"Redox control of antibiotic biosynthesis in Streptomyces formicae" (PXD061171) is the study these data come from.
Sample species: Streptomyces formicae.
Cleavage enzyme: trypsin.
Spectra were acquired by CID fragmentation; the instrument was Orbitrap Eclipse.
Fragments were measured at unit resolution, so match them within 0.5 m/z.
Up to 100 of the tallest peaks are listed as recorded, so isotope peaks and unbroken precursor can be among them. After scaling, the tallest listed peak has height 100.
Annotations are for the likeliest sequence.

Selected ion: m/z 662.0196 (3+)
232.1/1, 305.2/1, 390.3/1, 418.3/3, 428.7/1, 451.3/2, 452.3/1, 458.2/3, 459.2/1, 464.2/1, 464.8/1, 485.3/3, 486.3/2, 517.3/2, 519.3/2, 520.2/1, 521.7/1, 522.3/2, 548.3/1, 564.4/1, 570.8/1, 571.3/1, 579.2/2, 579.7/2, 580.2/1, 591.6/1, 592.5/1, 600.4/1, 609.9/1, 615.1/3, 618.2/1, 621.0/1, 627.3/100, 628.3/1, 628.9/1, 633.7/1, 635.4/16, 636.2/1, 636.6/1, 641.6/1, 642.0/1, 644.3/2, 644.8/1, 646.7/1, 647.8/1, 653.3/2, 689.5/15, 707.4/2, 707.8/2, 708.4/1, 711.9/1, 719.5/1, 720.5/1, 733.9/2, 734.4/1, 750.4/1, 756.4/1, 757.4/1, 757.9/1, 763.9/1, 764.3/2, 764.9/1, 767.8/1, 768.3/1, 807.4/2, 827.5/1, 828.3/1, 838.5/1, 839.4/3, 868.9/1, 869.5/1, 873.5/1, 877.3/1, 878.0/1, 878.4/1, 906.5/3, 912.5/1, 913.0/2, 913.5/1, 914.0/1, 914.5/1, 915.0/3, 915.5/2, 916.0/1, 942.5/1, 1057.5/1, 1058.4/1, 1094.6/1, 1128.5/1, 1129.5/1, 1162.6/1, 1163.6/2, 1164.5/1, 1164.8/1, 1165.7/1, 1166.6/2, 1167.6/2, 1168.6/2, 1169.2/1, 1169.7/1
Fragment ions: 418.3 [b1], 458.2 [y4], 459.2 [y4 isotope], 615.1 [b9^2+]
Proposed peptides:
- [TMTpro]-ISLTHADDAGQIPEGR (90%)
Calculated mass: 1983.0346 Da
Matched intensity: 4%
Protein match: Spermidine/putrescine import ATP-binding protein PotA (potA, A0A291QGW0)
Position in protein: 292-307
Order not shown by the fragments: S2-A9, G10-I12, P13-R16